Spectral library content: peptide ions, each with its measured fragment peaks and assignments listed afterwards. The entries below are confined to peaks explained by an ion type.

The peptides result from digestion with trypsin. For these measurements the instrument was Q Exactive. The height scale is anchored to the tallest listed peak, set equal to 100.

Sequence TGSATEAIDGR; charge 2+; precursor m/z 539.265
pk 102.056 7 [Imm-E]
pk 112.088 4 [Imm-R-17]
pk 145.061 4 [int(GS)]
pk 155.082 4 [int(AT-18)]
pk 158.093 11 [y1-17]
pk 159.077 41 [b2]
pk 173.092 7 [int(AT)]
pk 175.120 13 [y1]
pk 201.087 5 [int(EA)]
pk 203.103 7 [int(TE-28)]
pk 213.088 5 [int(TE-18)]
pk 215.115 3 [y2-17]
pk 228.098 33 [b3-18]
pk 231.097 7 [int(TE)]
pk 232.141 100 [y2]
pk 246.109 19 [b3]
pk 284.124 6 [int(ATE-18)]
pk 299.137 10 [b4-18]
pk 302.135 9 [int(ATE)]
pk 330.141 6 [y3-17]
pk 347.169 15 [y3]
pk 460.255 20 [y4]
pk 531.291 53 [y5]
pk 642.325 6 [y6-18]
pk 660.334 40 [y6]
pk 761.382 65 [y7]
pk 832.413 25 [y8]
pk 919.455 12 [y9]
pk 976.469 9 [y10]
Match confidence: confident, 99%

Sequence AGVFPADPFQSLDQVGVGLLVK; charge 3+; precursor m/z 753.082
pk 101.070 24 [a2]
pk 120.081 100 [Imm-F]
pk 129.103 21 [y1-18]
pk 130.087 13 [y1-17]
pk 147.113 28 [y1]
pk 173.129 17 [int(SL-28)]
pk 183.114 21 [int(SL-18)]
pk 201.124 10 [int(SL)]
pk 217.134 27 [int(FP-28)]
pk 228.135 94 [b3]
pk 244.093 18 [int(DQ)]
pk 245.130 26 [int(FP)]
pk 246.182 28 [y2]
pk 276.136 10 [int(FQ)]
pk 284.125 70 [int(PAD)]
pk 284.197 21 [int(GLL)]
pk 327.204 21 [int(GVGL)]
pk 347.209 27 [a4]
pk 359.266 22 [y3]
pk 373.188 48 [int(PFQ)]
pk 375.203 16 [b4]
pk 431.193 17 [int(FPAD)]
pk 528.247 12 [int(PADPF)]
pk 529.372 38 [y5]
pk 628.440 13 [y6]
pk 656.304 21 [int(PADPFQ)]
pk 658.320 19 [b7]
pk 685.463 96 [y7]
pk 688.334 14 [int(PFQSLD)]
pk 784.532 25 [y8]
pk 895.568 12 [y9-17]
pk 1027.618 29 [y10]
pk 1099.517 15 [b11-18]
pk 1227.741 14 [y12]
Match confidence: confident, 99%

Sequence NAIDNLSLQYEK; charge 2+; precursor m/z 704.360
pk 101.071 9 [Imm-Q]
pk 129.102 18 [y1-18]
pk 130.086 10 [y1-17]
pk 136.076 13 [Imm-Y]
pk 147.113 23 [y1]
pk 158.093 100 [a2]
pk 186.087 86 [b2]
pk 201.123 13 [int(LS)]
pk 228.135 7 [int(NL)]
pk 230.077 18 [int(DN)]
pk 258.145 11 [y2-18]
pk 276.156 7 [y2]
pk 282.144 10 [b3-17]
pk 299.172 26 [b3]
pk 329.182 11 [int(SLQ)]
pk 343.163 24 [int(IDN)]
pk 439.219 32 [y3]
pk 549.267 9 [y4-18]
pk 550.252 21 [y4-17]
pk 567.278 21 [y4]
pk 680.359 12 [y5]
pk 767.393 42 [y6]
pk 880.470 7 [y7]
pk 994.513 9 [y8]
pk 1109.547 30 [y9]
Match confidence: confident, 99%

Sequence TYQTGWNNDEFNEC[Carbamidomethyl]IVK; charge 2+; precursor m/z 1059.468
pk 129.102 19 [y1-18]
pk 130.086 6 [y1-17]
pk 133.043 6 [Imm-C(cam)]
pk 136.076 30 [Imm-Y]
pk 147.113 28 [y1]
pk 159.092 43 [Imm-W]
pk 212.104 17 [int(QT-18)]
pk 230.114 24 [int(QT)]
pk 237.123 100 [a2]
pk 246.181 21 [y2]
pk 265.118 25 [b2]
pk 292.130 13 [int(YQ)]
pk 345.155 7 [int(TGW)]
pk 359.266 6 [y3]
pk 375.169 6 [b3-18]
pk 393.177 15 [b3]
pk 519.295 35 [y4]
pk 648.336 11 [y5]
pk 762.384 24 [y6]
pk 909.437 14 [y7]
pk 1038.480 15 [y8]
pk 1153.505 11 [y9]
pk 1267.562 10 [y10]
pk 1364.562 7 [y11-17]
pk 1381.595 33 [y11]
pk 1624.684 6 [y13]
Match confidence: confident, 99%